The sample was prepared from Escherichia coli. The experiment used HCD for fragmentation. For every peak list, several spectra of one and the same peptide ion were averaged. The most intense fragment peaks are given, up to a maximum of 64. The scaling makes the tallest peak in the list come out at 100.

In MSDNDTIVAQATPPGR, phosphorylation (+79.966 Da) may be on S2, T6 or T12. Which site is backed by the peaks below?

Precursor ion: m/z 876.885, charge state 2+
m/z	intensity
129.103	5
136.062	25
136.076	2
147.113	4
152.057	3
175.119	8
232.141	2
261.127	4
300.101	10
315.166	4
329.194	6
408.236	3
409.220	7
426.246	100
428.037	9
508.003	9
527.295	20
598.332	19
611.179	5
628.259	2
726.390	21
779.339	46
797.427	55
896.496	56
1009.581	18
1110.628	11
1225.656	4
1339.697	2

Site = S2; peptide = MS(+79.97)DNDTIVAQATPPGR. Localization to S2 is in line with y(11) at 1110.628, y(12) at 1225.656 and y(13) at 1339.697; localization to T6 is not. For y(7) at 726.390, y(8) at 797.427 and y(9) at 896.496, S2 gives a match and placement on T12 gives none.

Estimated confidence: 0.99
Matched peaks: 175.12 y(1) +R, 232.14 y(2) +G, 329.19 y(3) +P, 426.25 y(4) +P, 527.30 y(5) +T, 598.33 y(6) +A, 726.39 y(7) +Q, 797.43 y(8) +A, 896.50 y(9) +V, 1009.58 y(10) +I, 1110.63 y(11) +T, 1225.66 y(12) +D, 1339.70 y(13) +N, 408.24 y(4)-18, 409.22 y(4)-17